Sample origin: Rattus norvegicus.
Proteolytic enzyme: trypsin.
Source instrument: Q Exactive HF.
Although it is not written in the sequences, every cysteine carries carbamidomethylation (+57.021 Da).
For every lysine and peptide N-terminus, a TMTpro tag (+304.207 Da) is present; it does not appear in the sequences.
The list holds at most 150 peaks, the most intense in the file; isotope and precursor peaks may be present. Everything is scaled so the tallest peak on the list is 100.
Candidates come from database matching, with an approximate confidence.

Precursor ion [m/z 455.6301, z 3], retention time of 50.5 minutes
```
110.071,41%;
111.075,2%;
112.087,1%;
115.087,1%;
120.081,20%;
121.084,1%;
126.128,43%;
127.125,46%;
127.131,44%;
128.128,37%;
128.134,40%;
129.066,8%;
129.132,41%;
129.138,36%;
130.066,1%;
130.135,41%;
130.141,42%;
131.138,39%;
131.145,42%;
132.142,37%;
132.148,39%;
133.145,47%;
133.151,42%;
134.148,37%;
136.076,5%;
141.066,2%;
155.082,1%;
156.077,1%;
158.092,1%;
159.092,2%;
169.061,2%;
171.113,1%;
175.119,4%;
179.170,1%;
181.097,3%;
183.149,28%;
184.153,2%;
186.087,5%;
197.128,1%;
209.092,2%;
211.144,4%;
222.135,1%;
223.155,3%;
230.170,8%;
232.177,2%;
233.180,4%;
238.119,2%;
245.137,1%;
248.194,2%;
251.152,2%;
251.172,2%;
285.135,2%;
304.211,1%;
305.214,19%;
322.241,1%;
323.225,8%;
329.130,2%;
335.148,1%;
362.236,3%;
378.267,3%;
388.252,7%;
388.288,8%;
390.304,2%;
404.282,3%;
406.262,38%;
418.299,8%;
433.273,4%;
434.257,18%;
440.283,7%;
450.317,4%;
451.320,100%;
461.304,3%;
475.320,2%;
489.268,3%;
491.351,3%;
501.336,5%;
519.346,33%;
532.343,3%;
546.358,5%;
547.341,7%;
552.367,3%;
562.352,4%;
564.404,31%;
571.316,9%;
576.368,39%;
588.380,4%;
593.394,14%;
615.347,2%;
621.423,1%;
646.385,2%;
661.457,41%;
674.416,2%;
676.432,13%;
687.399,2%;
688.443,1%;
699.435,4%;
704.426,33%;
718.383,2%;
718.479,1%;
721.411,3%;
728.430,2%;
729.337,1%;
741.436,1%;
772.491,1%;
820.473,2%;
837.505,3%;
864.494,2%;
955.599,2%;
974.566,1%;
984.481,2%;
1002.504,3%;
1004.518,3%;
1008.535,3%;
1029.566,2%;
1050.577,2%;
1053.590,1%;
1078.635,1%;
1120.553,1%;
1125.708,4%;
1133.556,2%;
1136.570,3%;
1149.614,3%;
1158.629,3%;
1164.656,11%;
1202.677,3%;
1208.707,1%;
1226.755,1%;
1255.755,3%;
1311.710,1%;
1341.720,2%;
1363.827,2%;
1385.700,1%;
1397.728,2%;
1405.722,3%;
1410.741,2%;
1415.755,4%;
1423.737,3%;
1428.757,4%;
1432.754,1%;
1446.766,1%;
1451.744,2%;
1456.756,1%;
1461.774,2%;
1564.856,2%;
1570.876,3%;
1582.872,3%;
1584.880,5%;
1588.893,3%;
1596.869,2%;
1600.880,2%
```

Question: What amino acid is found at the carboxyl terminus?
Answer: Lysine, symbol K.

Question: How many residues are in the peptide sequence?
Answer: It contains 7 residues.

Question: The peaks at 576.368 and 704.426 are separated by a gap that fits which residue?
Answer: A residue mass of 128.059, that of glutamine (Q), matches the observed gap of 128.058.

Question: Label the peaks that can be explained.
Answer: y1 +K (451.320), y2 +I (564.404), y3 +P (661.457), b1 +T (406.262), b2 +L (519.346), b3 +G (576.368), b4 +Q (704.426), y4-NH3 (772.491), b2-H2O (501.336), b4-NH3 (687.399), a1 (378.267), a2 (491.351), a4 (676.432), GQ-CO internal (158.092), LG internal (171.113), PI-CO internal (183.149), GQ internal (186.087), PI internal (211.144), whole tag (305.214), tag reporter (126.128), tag reporter (127.125), tag reporter (127.131), tag reporter (128.128), tag reporter (128.134), tag reporter (129.132), tag reporter (129.138), tag reporter (130.135), tag reporter (130.141), tag reporter (131.138), tag reporter (131.145), tag reporter (132.142), tag reporter (132.148), tag reporter (133.145), tag reporter (133.151), tag reporter (134.148), PI-CO internal M+1 (184.153)

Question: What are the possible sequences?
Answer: TLGQPIK [confident]